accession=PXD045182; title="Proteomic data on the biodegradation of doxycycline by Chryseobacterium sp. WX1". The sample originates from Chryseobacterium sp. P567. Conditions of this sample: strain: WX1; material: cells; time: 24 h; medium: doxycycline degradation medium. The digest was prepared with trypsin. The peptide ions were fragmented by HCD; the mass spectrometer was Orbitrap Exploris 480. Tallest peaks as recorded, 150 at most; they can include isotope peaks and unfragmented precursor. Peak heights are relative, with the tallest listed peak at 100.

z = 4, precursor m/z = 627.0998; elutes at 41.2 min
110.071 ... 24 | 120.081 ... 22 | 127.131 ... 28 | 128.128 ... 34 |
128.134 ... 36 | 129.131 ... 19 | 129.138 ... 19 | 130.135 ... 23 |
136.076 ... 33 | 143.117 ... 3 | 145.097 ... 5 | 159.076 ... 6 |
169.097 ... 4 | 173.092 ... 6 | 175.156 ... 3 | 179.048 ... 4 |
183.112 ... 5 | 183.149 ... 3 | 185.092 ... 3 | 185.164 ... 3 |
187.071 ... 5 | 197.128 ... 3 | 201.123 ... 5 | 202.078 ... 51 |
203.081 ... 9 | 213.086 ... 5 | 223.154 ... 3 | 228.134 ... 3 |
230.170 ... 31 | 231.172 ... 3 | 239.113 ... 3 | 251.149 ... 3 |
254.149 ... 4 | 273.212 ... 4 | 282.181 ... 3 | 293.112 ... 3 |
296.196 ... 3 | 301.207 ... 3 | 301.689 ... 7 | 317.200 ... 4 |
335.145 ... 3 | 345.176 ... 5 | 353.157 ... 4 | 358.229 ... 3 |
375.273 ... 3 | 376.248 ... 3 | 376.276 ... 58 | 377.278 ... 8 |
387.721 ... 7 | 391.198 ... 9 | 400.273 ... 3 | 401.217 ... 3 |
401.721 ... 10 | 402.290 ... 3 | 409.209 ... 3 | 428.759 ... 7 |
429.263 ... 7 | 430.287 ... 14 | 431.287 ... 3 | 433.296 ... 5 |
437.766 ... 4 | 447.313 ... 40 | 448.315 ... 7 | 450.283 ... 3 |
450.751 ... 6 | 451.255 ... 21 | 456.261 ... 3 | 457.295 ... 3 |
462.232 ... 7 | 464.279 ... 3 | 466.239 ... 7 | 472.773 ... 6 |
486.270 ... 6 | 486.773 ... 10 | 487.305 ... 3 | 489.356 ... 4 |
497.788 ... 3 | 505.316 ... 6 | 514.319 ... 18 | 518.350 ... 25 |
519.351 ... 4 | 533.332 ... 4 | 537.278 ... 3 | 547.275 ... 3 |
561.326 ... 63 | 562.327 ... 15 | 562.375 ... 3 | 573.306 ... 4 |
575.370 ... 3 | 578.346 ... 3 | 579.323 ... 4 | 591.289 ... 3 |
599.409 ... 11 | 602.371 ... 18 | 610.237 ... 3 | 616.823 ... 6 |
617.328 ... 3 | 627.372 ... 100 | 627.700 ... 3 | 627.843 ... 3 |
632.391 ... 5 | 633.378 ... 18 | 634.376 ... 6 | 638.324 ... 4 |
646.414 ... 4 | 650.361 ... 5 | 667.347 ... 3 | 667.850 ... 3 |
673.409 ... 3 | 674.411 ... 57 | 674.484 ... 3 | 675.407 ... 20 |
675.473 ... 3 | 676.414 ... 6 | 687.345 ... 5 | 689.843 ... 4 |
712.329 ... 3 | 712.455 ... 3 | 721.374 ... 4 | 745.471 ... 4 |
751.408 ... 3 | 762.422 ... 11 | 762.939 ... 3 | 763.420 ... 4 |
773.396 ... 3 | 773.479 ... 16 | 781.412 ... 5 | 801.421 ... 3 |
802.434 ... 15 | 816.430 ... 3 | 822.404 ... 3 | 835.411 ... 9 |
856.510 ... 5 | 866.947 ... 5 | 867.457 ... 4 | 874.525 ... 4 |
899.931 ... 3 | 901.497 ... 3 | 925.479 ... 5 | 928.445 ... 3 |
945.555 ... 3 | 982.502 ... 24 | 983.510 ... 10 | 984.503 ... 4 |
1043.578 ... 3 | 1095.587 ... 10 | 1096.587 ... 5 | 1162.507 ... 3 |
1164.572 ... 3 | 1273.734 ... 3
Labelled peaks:
y1 376.276
y2 447.313
y3 518.350
y4 633.378
y5 762.422
y6 925.479
y7 982.502
y8 1095.587
y9^2 616.823
y10^2 667.347
y13^2 816.430
y14^2 866.947
b1 317.200
b2 430.287
b3 561.326
b4 674.411
b5 773.479
b6 874.525
b7 945.555
b10 1273.734
b6-H2O 856.510
a2 402.290
a3 533.332
a4 646.414
internal TA-CO 145.097
internal N[Deamidated]A-CO 159.076
internal TA 173.092
internal VT-H2O 183.112
internal N[Deamidated]A 187.071
internal VT 201.123
internal HI-CO 223.154
internal LN 228.134
internal TH 239.113
internal HI 251.149
internal YE 293.112
internal NTH-H2O 335.145
internal NTH 353.157
internal LNTH 466.239
H immonium 110.071
Y immonium 136.076
tag ion 230.170
reporter 127.131
reporter 128.128
reporter 128.134
reporter 129.131
reporter 129.138
reporter 130.135
tag ion isotope 231.172
y1 isotope 377.278
b2 isotope 431.287
y2 isotope 448.315
y3 isotope 519.351
b3 isotope 562.327
y9^2 isotope 617.328
y4 isotope 634.376
y10^2 isotope 667.850
y5 isotope 763.420
y7 isotope 983.510
y8 isotope 1096.587
Candidate peptides:
1) [TMT6plex]-SLMLVTALNTHIGYEN[Deamidated]AAK[TMT6plex]: confident
Chemical formula: C106[13C]8H187N25[15N]2O33S | Error: -0.5 ppm | Matched intensity: 56% | Bond coverage: 17 of 18 | Precursor neutral mass: 2504.370 Da | Order not fixed by the main ion series: L8-N9